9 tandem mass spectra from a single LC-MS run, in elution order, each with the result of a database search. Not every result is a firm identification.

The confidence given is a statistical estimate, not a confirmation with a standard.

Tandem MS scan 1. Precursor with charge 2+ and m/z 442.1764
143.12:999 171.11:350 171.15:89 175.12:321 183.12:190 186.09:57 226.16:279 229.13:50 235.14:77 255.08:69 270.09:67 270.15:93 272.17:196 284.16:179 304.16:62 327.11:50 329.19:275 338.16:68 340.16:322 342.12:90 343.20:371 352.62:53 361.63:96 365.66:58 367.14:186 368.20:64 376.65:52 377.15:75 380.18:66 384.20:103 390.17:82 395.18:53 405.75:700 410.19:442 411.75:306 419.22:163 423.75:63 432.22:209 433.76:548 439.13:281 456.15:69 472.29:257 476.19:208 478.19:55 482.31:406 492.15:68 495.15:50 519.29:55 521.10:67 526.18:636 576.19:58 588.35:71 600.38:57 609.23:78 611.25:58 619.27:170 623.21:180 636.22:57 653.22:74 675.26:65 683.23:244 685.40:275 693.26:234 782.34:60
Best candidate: none found
Observed mass: 882.338 Da

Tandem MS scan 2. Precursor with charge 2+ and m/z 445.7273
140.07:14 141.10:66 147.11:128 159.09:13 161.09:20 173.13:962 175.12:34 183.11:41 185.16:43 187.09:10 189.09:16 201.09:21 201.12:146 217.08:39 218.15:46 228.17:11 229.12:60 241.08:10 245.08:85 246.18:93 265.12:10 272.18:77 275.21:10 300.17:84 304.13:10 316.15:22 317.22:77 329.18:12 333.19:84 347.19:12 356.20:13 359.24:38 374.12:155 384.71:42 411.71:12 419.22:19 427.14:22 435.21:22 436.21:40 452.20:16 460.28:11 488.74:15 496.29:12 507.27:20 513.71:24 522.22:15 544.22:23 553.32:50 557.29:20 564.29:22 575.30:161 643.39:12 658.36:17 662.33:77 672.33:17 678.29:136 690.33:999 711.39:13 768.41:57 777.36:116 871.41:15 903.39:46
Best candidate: LDSDIEAK
Estimated confidence: 0.90
Next best: IDSDIEAK - 0.05
The sequence fits with Ile and with Leu.
Molecular formula: C37H63N9O16
Precursor mass error: +0.9 ppm
Observed mass: 889.440 Da
Ions assigned (top candidate): 147.11: y1, 218.15: y2, 347.19: y3, 460.28: y4, 575.30: y5, 662.33: y6, 777.36: y7, 229.12: b2, 316.15: b3, 329.18: y3-H2O, 557.29: y5-H2O, 201.12: a2

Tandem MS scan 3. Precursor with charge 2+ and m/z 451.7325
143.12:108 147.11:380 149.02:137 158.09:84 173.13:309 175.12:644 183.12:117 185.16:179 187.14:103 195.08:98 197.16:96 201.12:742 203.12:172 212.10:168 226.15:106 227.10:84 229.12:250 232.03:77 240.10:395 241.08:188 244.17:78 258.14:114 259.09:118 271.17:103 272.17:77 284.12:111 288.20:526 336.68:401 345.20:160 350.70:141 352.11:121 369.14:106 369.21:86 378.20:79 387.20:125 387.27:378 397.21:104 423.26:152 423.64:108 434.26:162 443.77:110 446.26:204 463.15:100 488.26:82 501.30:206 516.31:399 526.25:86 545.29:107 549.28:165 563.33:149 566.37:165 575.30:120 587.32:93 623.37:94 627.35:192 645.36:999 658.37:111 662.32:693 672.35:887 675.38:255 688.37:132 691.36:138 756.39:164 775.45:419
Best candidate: unknown
Observed mass: 901.450 Da

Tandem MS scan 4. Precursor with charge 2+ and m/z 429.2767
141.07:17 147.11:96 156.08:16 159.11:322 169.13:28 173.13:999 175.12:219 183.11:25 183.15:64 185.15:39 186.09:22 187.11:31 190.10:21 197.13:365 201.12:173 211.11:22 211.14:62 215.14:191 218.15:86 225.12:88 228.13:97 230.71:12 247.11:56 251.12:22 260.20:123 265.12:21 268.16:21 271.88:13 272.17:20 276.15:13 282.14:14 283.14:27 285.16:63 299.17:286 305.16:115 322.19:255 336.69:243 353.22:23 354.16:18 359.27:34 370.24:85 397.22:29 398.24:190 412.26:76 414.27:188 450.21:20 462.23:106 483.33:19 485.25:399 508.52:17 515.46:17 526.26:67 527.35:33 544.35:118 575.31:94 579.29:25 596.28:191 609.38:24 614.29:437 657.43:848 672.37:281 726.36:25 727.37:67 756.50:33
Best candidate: TVLNAVIK
Estimated confidence: 0.80
Observed mass: 856.539 Da
Ions assigned: 147.11: y1, 260.20: y2, 359.27: y3, 544.35: y5, 657.43: y6, 756.50: y7, 201.12: b2, 370.24: y7-NH3++, 183.11: b2-H2O, 173.13: a2, 285.16: int NAV, 299.17: int LNA, 398.24: int VLNA

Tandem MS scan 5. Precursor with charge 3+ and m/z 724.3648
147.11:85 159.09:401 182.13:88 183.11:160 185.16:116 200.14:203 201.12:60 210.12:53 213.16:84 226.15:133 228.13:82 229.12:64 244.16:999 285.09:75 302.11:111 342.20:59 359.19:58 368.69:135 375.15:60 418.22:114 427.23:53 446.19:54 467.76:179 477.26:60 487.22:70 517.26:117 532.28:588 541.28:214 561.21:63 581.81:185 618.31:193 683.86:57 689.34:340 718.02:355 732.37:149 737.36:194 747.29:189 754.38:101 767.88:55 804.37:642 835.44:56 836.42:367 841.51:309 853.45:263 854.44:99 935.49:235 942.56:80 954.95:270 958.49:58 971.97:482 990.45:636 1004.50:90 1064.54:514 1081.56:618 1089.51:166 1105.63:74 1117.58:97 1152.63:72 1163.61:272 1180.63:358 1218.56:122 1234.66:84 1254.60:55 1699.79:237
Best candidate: no confident match
Observed mass: 2170.073 Da

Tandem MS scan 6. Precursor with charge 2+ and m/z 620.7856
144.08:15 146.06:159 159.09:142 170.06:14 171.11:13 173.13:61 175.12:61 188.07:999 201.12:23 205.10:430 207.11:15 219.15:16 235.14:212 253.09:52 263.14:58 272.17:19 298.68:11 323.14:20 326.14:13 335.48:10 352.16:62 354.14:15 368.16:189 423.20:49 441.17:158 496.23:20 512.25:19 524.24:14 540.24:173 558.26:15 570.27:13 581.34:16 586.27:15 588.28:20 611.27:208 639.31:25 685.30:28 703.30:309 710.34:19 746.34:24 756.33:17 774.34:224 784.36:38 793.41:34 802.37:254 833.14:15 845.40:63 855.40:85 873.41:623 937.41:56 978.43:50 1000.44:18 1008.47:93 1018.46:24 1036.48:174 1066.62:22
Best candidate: no peptide assigned
Observed mass: 1239.557 Da

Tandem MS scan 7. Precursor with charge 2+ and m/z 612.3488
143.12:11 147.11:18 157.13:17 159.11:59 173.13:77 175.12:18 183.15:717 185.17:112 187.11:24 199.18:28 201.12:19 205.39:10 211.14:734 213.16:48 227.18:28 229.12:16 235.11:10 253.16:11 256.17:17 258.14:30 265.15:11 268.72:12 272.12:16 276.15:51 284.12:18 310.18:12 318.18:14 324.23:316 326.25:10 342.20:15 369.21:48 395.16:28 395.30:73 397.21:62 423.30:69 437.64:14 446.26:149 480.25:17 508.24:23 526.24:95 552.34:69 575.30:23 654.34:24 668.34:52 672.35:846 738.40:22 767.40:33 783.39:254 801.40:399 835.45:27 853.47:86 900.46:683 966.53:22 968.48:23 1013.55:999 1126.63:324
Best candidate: none found
Observed mass: 1222.683 Da

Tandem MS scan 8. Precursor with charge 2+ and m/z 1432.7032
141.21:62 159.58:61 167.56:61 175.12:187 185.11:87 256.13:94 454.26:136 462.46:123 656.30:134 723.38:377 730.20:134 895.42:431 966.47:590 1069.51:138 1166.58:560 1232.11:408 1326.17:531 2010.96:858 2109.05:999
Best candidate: no reliable match
Observed mass: 2863.392 Da

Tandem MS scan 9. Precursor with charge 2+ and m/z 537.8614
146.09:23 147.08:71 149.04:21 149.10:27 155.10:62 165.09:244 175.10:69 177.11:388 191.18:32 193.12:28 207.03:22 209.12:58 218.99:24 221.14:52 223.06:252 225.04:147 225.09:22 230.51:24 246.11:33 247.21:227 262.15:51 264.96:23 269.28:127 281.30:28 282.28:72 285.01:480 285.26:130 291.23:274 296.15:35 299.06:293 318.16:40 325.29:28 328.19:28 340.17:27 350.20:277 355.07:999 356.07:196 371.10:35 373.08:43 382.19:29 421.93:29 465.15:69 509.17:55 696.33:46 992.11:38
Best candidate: no reliable match
Observed mass: 1073.708 Da

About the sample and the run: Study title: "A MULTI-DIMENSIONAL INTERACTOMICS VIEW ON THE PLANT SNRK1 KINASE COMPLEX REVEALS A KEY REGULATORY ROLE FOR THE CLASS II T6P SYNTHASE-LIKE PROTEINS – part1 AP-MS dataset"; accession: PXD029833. Sampled organism(s): Arabidopsis thaliana. Proteins were cut into peptides with trypsin.